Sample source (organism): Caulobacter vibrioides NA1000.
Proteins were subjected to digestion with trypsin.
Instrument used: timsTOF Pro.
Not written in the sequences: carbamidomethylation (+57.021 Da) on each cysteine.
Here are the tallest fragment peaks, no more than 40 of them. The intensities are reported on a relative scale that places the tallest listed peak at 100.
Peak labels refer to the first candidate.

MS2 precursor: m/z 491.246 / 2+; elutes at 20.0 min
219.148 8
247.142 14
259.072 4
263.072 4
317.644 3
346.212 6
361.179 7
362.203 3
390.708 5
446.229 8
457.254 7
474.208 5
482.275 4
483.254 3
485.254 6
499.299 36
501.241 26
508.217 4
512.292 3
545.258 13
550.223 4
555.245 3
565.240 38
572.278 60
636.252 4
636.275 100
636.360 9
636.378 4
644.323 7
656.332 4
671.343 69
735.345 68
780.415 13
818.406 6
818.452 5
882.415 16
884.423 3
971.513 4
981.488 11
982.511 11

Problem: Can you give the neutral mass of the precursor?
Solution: 980.477 Da; that is (m/z − 1.00728) times 2.

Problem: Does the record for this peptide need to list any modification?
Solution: Modified: yes (oxidation on M6).

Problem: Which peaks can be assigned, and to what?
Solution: y(6) (636.275) | y(7)-64 (671.343) | y(7) (735.345) | y(6)-64 (572.278) | y(5) (565.240) | y(5)-64 (501.241) | y(8) (882.415) | b(2) (247.142) | a(2) (219.148) | y(3) (361.179) | b(3) (346.212) | y(4) (508.217)

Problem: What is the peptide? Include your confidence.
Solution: VFVAGM(ox)GER
Certainty: almost certain

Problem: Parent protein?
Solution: Outer membrane protein (CCNA_00201, A0A0H3C5D4), residues 192 to 200.

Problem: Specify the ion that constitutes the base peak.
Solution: The identity of the m/z 636.275 peak is y(6): the last 6 residues (AGMGER), charge 1+.

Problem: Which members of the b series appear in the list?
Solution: b2 and b3.